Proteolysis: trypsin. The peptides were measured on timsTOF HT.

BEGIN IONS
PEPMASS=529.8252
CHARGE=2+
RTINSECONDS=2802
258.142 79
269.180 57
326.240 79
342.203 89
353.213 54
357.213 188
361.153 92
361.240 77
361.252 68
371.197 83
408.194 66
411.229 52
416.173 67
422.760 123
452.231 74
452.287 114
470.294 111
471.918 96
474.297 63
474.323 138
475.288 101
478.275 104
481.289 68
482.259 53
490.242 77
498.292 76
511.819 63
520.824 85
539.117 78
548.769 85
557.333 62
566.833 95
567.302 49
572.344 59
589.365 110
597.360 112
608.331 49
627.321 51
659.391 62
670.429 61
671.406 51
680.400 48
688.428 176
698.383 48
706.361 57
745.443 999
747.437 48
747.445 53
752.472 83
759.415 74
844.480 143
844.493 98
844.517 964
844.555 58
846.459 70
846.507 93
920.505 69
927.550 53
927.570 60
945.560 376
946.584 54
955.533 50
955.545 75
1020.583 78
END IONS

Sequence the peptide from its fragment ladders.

Precursor m/z 529.8252 at 2+ works out to 1057.636 Da neutral mass.

Series: y; read from: C-terminus; start: water plus a proton (19.018):
y(n) 361.240: +342.222 = a gap, left open
y(n) 474.323: +113.083 = L/I
y(n) 589.365: +115.042 = D
y(n) 688.428: +99.063 = V
y(n) 745.443: +57.015 = G
y(n) 844.517: +99.074 = V
y(n) 945.560: +101.043 = T
How far from the last y ion to MH+? 113.08 = L/I

Sequence with mass gaps: LTVGVDL<gap 342.222>. L stands for leucine or isoleucine, which have the same mass.

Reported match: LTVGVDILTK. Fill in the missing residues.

The gap of 342.222 is LTK, calculated 342.227.
Calculated mass 1057.638 Da; observed 1057.636 Da.

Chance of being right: 99%
Peaks accounted for: 258.142 (int(TVG)); 342.203 (int(DIL)); 353.213 (b4-H2O); 357.213 (int(TVGV)); 361.240 (y3); 422.760 (y8(2+)); 452.287 (b5-H2O); 470.294 (b5); 474.323 (y4); 520.824 (prec-H2O(2+)); 567.302 (b6-H2O); 589.365 (y5); 671.406 (y6-NH3); 680.400 (b7-H2O); 688.428 (y6); 745.443 (y7); 844.517 (y8); 927.550 (y9-H2O); 945.560 (y9)